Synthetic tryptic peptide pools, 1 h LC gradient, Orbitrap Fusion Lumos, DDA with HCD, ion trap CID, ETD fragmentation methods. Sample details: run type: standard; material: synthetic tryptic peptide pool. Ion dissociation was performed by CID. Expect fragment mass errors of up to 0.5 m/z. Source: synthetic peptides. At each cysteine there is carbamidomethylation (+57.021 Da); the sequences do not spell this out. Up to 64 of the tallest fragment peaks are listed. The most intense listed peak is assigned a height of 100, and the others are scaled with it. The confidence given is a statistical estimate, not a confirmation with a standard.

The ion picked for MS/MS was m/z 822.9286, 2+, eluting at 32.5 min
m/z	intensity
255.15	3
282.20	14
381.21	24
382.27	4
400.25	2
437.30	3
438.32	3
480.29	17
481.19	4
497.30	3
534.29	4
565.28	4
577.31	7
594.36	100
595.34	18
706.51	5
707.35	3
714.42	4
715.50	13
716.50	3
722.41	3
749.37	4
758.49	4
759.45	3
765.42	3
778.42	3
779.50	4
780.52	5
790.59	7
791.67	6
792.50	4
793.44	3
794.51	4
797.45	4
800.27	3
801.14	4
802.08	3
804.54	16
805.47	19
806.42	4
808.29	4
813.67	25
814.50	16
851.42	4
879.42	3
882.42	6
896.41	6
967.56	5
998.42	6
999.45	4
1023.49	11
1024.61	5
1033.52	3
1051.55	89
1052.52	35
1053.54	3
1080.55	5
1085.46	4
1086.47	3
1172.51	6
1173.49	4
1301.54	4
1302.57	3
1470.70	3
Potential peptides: {"FSSSRLFPEPPPQR": "99%"}
Mods: none
Molecular formula: C75H113N21O21
Monoisotopic mass: 1643.8420 Da
Share of listed intensity explained: 61%
Backbone bonds with an ion: 7 of 13
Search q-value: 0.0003
Order taken from the database: S2-R5, F7-E9, P12-Q13
Fragment assignments:
mz,ion
400.25,y3
497.30,y4
594.36,y5
967.56,y8
1080.55,y9
749.37,y13++
565.28,b5
1051.55,b9
1470.70,b13
480.29,y4-NH3
577.31,y5-NH3
808.29,b7-NH3
1033.52,b9-H2O
381.21,a4
797.45,a7
1023.49,a9
813.67,precursor-H2O++
481.19,y4-NH3 isotope
595.34,y5 isotope
1052.52,b9 isotope